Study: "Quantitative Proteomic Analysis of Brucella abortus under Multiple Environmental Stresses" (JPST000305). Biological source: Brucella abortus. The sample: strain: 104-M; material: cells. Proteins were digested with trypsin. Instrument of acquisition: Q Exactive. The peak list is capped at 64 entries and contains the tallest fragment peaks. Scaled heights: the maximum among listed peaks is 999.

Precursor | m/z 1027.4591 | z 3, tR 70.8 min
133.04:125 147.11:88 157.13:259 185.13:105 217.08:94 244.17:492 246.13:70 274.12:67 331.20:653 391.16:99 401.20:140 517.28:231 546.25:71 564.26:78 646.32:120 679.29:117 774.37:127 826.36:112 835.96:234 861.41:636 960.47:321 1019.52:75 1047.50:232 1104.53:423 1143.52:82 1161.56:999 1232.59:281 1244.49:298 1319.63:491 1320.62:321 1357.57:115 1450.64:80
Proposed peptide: ALDTYDFSDTDIC[Carbamidomethyl]LMSAGGSVSQEWSPK
Confidence: 0.99
Chemical formula: C132H198N32O49S2 | Calculated monoisotopic mass: 3079.3427 Da | Mass error: +4.1 ppm | Share of listed intensity explained: 90% | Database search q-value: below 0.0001 | Species: Brucella abortus
Labelled peaks:
- imm. C(cam), 133.04
- y1, 147.11
- a2, 157.13
- b2, 185.13
- internal DT, 217.08
- y2, 244.17
- internal IC[Carbamidomethyl]-CO, 246.13
- internal IC[Carbamidomethyl], 274.12
- y3, 331.20
- b4, 401.20
- y4, 517.28
- b5-H2O, 546.25
- b5, 564.26
- y5, 646.32
- b6, 679.29
- y6, 774.37
- b7, 826.36
- y7, 861.41
- y8, 960.47
- y9, 1047.50
- y10, 1104.53
- y11-H2O, 1143.52
- y11, 1161.56
- y12, 1232.59
- b11, 1244.49
- y13, 1319.63
- b12, 1357.57
- y14, 1450.64